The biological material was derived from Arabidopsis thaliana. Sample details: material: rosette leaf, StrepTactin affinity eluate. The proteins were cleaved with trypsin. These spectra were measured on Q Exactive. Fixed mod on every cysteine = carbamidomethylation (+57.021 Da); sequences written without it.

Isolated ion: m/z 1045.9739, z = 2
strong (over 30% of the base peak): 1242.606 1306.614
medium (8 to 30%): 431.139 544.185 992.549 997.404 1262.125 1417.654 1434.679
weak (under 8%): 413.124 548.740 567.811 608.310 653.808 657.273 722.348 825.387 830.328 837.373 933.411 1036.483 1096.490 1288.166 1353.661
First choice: [+42.0106]-AEADDIQPIVCDNGTGM[+15.9949]VK
Estimated probability: 90%
Molecular formula: C85H139N23O34S2; Explained intensity: 77%
Annotated peaks: 608.310: y6, 722.348: y7 +N, 837.373: y8 +D, 997.404: y9 +C, 1096.490: y10 +V, 548.740: y10++, 1306.614: y12 +PI, 653.808: y12++, 1434.679: y13 +Q, 544.185: b5, 657.273: b6 +I, 933.411: y9-CH4SO, 1242.606: y12-CH4SO, 1417.654: y13-NH3, 431.139: int EADD